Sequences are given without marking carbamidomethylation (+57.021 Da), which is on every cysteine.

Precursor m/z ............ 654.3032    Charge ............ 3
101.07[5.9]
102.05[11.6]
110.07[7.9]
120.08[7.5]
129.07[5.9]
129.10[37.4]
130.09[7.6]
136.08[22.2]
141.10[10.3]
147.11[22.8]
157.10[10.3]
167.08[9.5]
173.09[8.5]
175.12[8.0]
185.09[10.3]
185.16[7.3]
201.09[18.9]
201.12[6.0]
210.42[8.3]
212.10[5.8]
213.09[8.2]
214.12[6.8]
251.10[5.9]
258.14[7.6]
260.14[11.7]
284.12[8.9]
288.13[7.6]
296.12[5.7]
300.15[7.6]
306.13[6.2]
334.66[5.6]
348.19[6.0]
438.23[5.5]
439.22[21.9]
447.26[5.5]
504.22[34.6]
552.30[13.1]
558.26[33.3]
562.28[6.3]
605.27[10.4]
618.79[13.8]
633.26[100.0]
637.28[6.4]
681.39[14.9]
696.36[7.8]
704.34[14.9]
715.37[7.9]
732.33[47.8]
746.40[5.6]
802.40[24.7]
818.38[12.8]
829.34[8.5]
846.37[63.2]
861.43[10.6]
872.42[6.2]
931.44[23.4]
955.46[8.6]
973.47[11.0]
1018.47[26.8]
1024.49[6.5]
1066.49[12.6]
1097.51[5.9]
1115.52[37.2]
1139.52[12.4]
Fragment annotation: 147.11 y1 +K; 439.22 y3 +YE; 552.30 y4 +I; 715.37 y5 +Y; 802.40 y6 +S; 931.44 y7 +E; 1018.47 y8 +S; 1115.52 y9 +P; 558.26 y9(2+); 504.22 b4; 633.26 b5 +E; 732.33 b6 +V; 846.37 b7 +N; 129.10 y1-H2O; 130.09 y1-NH3; 258.14 y2-H2O; 1097.51 y9-H2O; 829.34 b7-NH3; 605.27 a5; 704.34 a6; 818.38 a7; 157.10 internal PS-CO; 167.08 internal PS-H2O; 185.09 internal PS; 212.10 internal NP; 214.12 internal VN; 251.10 internal SY; 102.05 imm(E); 136.08 imm(Y)
Sequence: RTMDEVNPSESYIYEK
Probability: 99%
Other candidates: none found
Modified residues: none
Elemental formula: C84H129N21O31S
Intensity explained: 69%
Bond coverage: 11 of 15
Measured neutral mass: 1959.888 Da
Stretches of unproven order: R1-D4, Y14-E15

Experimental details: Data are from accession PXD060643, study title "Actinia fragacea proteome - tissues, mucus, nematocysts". Species of origin: Actinia fragacea. Experimental condition: material: nematocysts; extract: SDT buffer protein extract, trypsin digest. Digested with trypsin. The data come from Q Exactive HF.